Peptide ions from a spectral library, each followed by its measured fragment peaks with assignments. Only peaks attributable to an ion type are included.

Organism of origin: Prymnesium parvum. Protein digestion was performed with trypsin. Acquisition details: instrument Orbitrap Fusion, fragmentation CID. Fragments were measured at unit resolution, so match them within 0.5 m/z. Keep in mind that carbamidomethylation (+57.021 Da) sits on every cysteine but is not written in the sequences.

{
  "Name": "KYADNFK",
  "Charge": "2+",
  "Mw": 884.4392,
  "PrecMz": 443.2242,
  "ms2": [[129.1,25,"y(1)-18"],[147.2,5,"y(1)"],[275.2,5,"b(2)-17"],[292.2,4,"b(2)"],[379.3,10,"y(6)^2"],[408.3,30,"y(3)"],[409.2,5,"y(3) isotope"],[434.3,17,"prec-18^2"],[478.2,18,"b(4)"],[479.3,7,"b(4) isotope"],[523.2,5,"y(4)"],[594.3,43,"y(5)"],[595.4,15,"y(5) isotope"],[722.4,4,"b(6)-17"],[757.4,100,"y(6)"],[758.4,59,"y(6) isotope"]]
}
Reliability: very strong

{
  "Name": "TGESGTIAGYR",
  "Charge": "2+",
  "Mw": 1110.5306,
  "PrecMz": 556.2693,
  "ms2": [[338.2,6,"y(2)"],[357.2,6,"b(4)-18"],[375.2,8,"b(4)"],[395.3,33,"y(3)"],[466.3,18,"y(4)"],[505.8,8,"y(10)^2"],[533.3,12,"b(6)"],[547.3,100,"prec-18^2"],[628.4,12,"b(7)-18"],[717.3,8,"b(8)"],[824.4,40,"y(8)"],[825.4,6,"y(8) isotope"]]
}
Reliability: very strong

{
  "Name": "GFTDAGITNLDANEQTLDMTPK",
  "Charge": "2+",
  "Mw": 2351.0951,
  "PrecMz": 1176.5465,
  "ms2": [[476.5,14,"y(4)"],[492.2,21,"b(5)"],[591.4,34,"y(5)"],[644.4,29,"b(7)-18"],[662.4,23,"b(7)"],[704.5,31,"y(6)"],[745.4,17,"b(8)-18"],[763.4,22,"b(8)"],[805.5,35,"y(7)"],[860.6,16,"b(9)-17"],[877.3,24,"b(9)"],[933.4,22,"y(8)"],[972.4,27,"b(10)-18"],[973.5,63,"b(10)-17"],[974.4,24,"b(10)-17 isotope"],[1062.5,26,"y(9)"],[1105.5,17,"b(11)"],[1159.5,22,"b(12)-17 or y(10)-17"],[1247.5,32,"y(11)"],[1345.7,23,"y(12)-17"],[1362.6,100,"y(12)"],[1475.7,22,"y(13)"],[1589.8,33,"y(14)"],[1690.8,76,"y(15)"]]
}
Reliability: very strong

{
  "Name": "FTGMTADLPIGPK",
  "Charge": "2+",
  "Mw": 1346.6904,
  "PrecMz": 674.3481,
  "ms2": [[249.1,18,"b(2)"],[288.2,21,"b(3)-18"],[301.1,16,"y(3)"],[306.2,13,"b(3)"],[409.2,22,"a(4)"],[437.3,20,"b(4)"],[510.3,9,"a(5)"],[511.3,45,"y(5)"],[512.2,9,"y(5) isotope"],[520.3,14,"b(5)-18"],[538.3,20,"b(5)"],[550.4,12,"y(11)^2"],[591.2,21,"b(6)-18"],[592.2,11,"b(6)-18 isotope"],[609.3,22,"b(6)"],[624.4,22,"y(6)"],[625.4,11,"y(6) isotope"],[665.8,100,"prec-18^2"],[724.4,12,"b(7)"],[739.5,54,"y(7)"],[740.5,19,"y(7) isotope"],[809.5,21,"a(8)"],[810.6,62,"y(8)"],[811.5,29,"y(8) isotope"],[819.4,24,"b(8)-18"],[911.5,98,"y(9)"],[912.6,30,"y(9) isotope"],[1099.6,52,"y(11)"]]
}
Reliability: very strong

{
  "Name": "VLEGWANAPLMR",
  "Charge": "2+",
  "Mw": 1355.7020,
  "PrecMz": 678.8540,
  "ms2": [[516.3,72,"y(4)"],[585.3,22,"b(5)"],[587.3,26,"y(5)"],[656.5,27,"b(6)"],[669.4,100,"prec-18^2"],[701.3,39,"y(6)"],[772.5,81,"y(7)"],[958.4,14,"y(8)"],[1015.6,16,"y(9)"],[1144.6,22,"y(10)"]]
}
Reliability: very strong

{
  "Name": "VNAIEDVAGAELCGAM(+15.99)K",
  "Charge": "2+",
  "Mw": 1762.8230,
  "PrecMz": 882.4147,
  "ms2": [[422.2,24,"y(4)"],[582.2,64,"y(5)"],[642.3,33,"b(6)"],[695.2,40,"y(6)"],[713.4,25,"a(7)"],[812.5,31,"b(8)"],[824.4,72,"y(7)"],[873.4,44,"prec-18^2"],[923.5,25,"b(10)-17"],[952.5,76,"y(9)"],[1023.5,100,"y(10)"],[1069.5,23,"b(11)"],[1122.5,31,"y(11)"],[1342.7,28,"b(13)"],[1366.6,32,"y(13)"]]
}
Reliability: very strong